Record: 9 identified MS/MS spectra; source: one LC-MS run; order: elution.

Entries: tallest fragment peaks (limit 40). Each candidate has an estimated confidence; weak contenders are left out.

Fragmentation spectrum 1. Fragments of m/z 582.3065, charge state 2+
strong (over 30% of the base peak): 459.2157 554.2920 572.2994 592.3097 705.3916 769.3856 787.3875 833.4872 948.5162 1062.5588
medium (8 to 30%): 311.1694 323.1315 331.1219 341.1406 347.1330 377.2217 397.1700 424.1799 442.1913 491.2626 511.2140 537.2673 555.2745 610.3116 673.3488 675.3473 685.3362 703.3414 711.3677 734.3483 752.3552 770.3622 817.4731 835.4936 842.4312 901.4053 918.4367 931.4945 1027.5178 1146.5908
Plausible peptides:
- TNDKITNMVK	99%
Peaks accounted for:
| m/z | ion |
|---|---|
| 331.1219 | b3 |
| 377.2217 | y3 |
| 442.1913 | b4-NH3 |
| 459.2157 | b4 |
| 491.2626 | y4 |
| 554.2920 | b5-H2O |
| 555.2745 | b5-NH3 |
| 572.2994 | b5 |
| 592.3097 | y5 |
| 673.3488 | b6 |
| 705.3916 | y6 |
| 769.3856 | b7-H2O |
| 770.3622 | b7-NH3 |
| 787.3875 | b7 |
| 833.4872 | y7 |
| 901.4053 | b8-NH3 |
| 918.4367 | b8 |
| 931.4945 | y8-NH3 |
| 948.5162 | y8 |
| 1062.5588 | y9 |

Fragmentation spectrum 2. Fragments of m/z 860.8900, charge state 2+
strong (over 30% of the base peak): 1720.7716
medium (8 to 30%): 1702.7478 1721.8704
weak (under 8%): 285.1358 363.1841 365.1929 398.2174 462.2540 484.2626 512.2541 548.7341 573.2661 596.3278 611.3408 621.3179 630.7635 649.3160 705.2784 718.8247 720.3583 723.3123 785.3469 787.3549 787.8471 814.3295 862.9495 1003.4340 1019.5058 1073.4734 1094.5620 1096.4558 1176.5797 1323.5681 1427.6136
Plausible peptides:
- FHLNHASEC(+57.02)YVSEK	99%
Peaks accounted for:
| m/z | ion |
|---|---|
| 285.1358 | b2 |
| 363.1841 | y3 |
| 365.1929 | internal-HLN |
| 398.2174 | b3 |
| 462.2540 | y4 |
| 484.2626 | a4 |
| 512.2541 | b4 |
| 548.7341 | b9^2 |
| 649.3160 | b5 |
| 718.8247 | y12^2 |
| 720.3583 | b6 |
| 723.3123 | b12^2 |
| 785.3469 | y6 |
| 787.3549 | y13^2 |
| 787.8471 | b13^2 |
| 1096.4558 | b9 |
| 1323.5681 | y11 |
| 1427.6136 | b12-H2O |
| 1720.7716 | parent |

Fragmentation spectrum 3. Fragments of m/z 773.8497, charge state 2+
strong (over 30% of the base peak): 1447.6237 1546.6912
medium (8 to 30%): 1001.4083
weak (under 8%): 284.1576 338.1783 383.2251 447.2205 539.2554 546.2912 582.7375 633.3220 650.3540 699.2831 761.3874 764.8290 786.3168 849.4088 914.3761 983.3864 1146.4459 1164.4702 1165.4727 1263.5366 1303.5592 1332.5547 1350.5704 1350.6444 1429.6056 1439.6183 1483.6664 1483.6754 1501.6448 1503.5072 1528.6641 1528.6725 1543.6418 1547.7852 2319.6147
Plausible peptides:
- VPSVYSQSC(+57.02)SNYR	99%
Peaks accounted for:
| m/z | ion |
|---|---|
| 284.1576 | b3 |
| 338.1783 | y2 |
| 383.2251 | b4 |
| 447.2205 | internal-PSVY |
| 539.2554 | y4 |
| 546.2912 | b5 |
| 582.7375 | y9^2 |
| 633.3220 | b6 |
| 699.2831 | y5 |
| 761.3874 | b7 |
| 786.3168 | y6 |
| 914.3761 | y7 |
| 1001.4083 | y8 |
| 1164.4702 | y9 |
| 1165.4727 | y9+i |
| 1263.5366 | y10 |
| 1332.5547 | y11-H2O |
| 1350.5704 | y11 |
| 1429.6056 | y12-H2O |
| 1447.6237 | y12 |
| 1546.6912 | parent |

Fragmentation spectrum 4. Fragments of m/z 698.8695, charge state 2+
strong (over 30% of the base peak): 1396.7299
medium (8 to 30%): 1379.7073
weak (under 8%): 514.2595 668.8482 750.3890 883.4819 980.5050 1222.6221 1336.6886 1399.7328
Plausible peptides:
- RIEDVHLLMDR	90%
Peaks accounted for:
| m/z | ion |
|---|---|
| 514.2595 | b4 |
| 750.3890 | b6 |
| 883.4819 | y7 |
| 980.5050 | y8-H2O |
| 1222.6221 | b10 |
| 1396.7299 | parent |

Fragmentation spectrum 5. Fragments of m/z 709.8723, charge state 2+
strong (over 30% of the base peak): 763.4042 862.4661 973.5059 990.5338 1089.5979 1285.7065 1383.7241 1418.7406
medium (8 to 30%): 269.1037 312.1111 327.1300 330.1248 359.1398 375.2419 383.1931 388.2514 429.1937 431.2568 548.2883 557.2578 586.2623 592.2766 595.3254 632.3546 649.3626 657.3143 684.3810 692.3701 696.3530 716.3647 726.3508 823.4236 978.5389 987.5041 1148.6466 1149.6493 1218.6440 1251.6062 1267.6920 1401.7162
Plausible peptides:
- EAEVQVNNFIQK	99%
Peaks accounted for:
| m/z | ion |
|---|---|
| 312.1111 | b3-H2O |
| 330.1248 | b3 |
| 388.2514 | y3 |
| 429.1937 | b4 |
| 557.2578 | b5 |
| 649.3626 | y5 |
| 763.4042 | y6 |
| 862.4661 | y7 |
| 973.5059 | y8-NH3 |
| 990.5338 | y8 |
| 1089.5979 | y9 |
| 1218.6440 | y10 |

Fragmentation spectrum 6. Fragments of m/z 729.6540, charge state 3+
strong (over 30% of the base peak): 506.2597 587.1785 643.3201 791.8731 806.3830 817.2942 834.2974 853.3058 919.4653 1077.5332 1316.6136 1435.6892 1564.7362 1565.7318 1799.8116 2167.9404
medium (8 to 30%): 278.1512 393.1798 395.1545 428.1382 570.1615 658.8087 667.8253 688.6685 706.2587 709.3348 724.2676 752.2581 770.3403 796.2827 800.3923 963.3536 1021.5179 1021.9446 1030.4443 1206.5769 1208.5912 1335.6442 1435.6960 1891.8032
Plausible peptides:
- QGSDGC(+57.02)FTQEGTLYHIDMK	99%
Peaks accounted for:
| m/z | ion |
|---|---|
| 278.1512 | y2 |
| 393.1798 | y3 |
| 428.1382 | b5-NH3 |
| 506.2597 | y4 |
| 587.1785 | b6-H2O |
| 643.3201 | y5 |
| 658.8087 | y11-H2O^2 |
| 667.8253 | y11^2 |
| 709.3348 | y12-H2O^2 |
| 724.2676 | a7 |
| 752.2581 | b7 |
| 791.8731 | y13^2 |
| 806.3830 | y6 |
| 853.3058 | b8 |
| 919.4653 | y7 |
| 963.3536 | b9-H2O |
| 1077.5332 | y9 |
| 1206.5769 | y10 |
| 1316.6136 | y11-H2O |
| 1435.6892 | y12 |
| 1564.7362 | y13-H2O |
| 1565.7318 | y13-NH3 |
| 1799.8116 | y15 |
| 1891.8032 | b17-H2O |

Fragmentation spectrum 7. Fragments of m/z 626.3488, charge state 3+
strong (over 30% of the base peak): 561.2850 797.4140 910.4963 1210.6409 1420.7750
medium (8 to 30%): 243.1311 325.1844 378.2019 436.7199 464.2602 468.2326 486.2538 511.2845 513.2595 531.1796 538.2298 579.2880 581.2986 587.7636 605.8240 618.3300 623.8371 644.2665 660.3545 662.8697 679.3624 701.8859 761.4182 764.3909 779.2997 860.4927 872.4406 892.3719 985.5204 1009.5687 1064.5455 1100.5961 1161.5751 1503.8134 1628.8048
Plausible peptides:
- LEITPLNSVIHVGEDLK	99%
Peaks accounted for:
| m/z | ion |
|---|---|
| 243.1311 | b2 |
| 325.1844 | internal-PLN |
| 486.2538 | y4-H2O |
| 511.2845 | internal-PLNSV |
| 561.2850 | y5 |
| 605.8240 | y11^2 |
| 660.3545 | y6 |
| 701.8859 | y13-H2O^2 |
| 761.4182 | y14^2 |
| 797.4140 | y7 |
| 910.4963 | y8 |
| 1009.5687 | y9 |
| 1210.6409 | y11 |
| 1420.7750 | y13 |
| 1503.8134 | y14-H2O |

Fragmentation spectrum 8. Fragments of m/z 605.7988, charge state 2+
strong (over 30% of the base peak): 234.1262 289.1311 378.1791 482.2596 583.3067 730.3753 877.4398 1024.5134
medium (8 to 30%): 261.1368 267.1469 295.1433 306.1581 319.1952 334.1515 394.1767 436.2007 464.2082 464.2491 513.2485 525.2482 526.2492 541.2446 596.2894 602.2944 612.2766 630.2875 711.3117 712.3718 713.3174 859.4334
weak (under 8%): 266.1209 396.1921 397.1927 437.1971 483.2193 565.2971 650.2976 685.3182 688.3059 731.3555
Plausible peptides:
- WFFFTYATK	99%
Peaks accounted for:
| m/z | ion |
|---|---|
| 267.1469 | internal-FF-CO |
| 295.1433 | internal-FF |
| 306.1581 | a2 |
| 319.1952 | y3 |
| 334.1515 | b2 |
| 378.1791 | internal-FFT-H2O |
| 396.1921 | internal-FFT |
| 464.2491 | y4-H2O |
| 482.2596 | y4 |
| 483.2193 | internal-FTYA |
| 565.2971 | y5-H2O |
| 583.3067 | y5 |
| 712.3718 | y6-H2O |
| 730.3753 | y6 |
| 859.4334 | y7-H2O |
| 877.4398 | y7 |
| 1024.5134 | y8 |

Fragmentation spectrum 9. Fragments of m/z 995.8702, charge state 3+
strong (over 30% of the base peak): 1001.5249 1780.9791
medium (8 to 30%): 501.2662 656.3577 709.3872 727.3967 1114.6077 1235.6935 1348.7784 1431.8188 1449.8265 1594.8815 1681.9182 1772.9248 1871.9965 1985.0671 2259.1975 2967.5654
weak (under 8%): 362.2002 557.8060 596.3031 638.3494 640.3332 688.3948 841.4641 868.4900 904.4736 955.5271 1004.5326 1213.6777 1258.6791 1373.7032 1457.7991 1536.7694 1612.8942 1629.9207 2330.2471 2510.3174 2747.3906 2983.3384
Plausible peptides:
- LSVGADLAPAVQILTYC(+57.02)VLPSENVIAGSK	90%
Peaks accounted for:
| m/z | ion |
|---|---|
| 362.2002 | y4 |
| 501.2662 | y10^2 |
| 557.8060 | y11^2 |
| 638.3494 | b7-H2O |
| 640.3332 | internal-PSENVI |
| 656.3577 | b7 |
| 688.3948 | y7 |
| 709.3872 | b8-H2O |
| 727.3967 | b8 |
| 904.4736 | y9 |
| 1001.5249 | y10 |
| 1114.6077 | y11 |
| 1213.6777 | y12 |
| 1235.6935 | b13 |
| 1348.7784 | b14 |
| 1373.7032 | y13 |
| 1431.8188 | b15-H2O |
| 1449.8265 | b15 |
| 1536.7694 | y14 |
| 1594.8815 | b16-H2O |
| 1612.8942 | b16 |
| 1772.9248 | b17 |
| 1871.9965 | b18 |
| 1985.0671 | b19 |
| 2259.1975 | y21 |
| 2330.2471 | y22 |

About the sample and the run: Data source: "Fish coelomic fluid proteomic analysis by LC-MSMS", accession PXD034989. The peptides come from proteins digested with trypsin. MS/MS acquired on timsTOF Pro.